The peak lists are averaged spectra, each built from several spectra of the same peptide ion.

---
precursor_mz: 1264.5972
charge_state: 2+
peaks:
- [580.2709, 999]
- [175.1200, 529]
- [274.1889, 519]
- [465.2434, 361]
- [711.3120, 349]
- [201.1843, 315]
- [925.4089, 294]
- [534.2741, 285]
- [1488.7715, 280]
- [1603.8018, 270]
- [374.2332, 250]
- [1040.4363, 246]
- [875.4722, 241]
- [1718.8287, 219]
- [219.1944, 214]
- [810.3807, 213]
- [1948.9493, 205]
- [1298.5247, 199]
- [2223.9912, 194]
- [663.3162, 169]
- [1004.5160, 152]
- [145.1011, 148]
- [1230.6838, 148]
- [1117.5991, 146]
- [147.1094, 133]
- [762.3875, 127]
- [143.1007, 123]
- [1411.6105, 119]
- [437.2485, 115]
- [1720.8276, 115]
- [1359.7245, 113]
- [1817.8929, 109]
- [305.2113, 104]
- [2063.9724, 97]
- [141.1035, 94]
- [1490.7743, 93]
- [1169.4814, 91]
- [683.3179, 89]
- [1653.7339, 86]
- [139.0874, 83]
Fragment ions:
175.12: y1 +R
274.19: y2 +V
534.27: y4 +ME
663.32: y5 +E
762.39: y6 +V
875.47: y7 +L
1004.52: y8 +E
1117.60: y9 +L
1230.68: y10 +L
1359.72: y11 +E
1488.77: y12 +E
1603.80: y13 +D
1718.83: y14 +D
1817.89: y15 +V
1948.95: y16 +M
2063.97: y17 +D
465.24: b1 +(itraq8)-C(cam)
580.27: b2 +D
711.31: b3 +M
810.38: b4 +V
925.41: b5 +D
1040.44: b6 +D
1169.48: b7 +E
1298.52: b8 +E
1411.61: b9 +L
1653.73: b11 +LE
437.25: a1
683.32: a3
305.21: cleaved tag
Match: (itraq8)-C(cam)DMVDDEELLELVEMEVR
Assignment confidence: 0.99
Modified residues: an iTRAQ 8-plex tag on the N-terminus and carbamidomethylation on C1
Formula: C98[13C]7H174N25[15N]O39S3
Intensity explained: 80%
Bond coverage: 16 of 17

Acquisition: The biological source of the sample is Escherichia coli. Peptides were fragmented with HCD.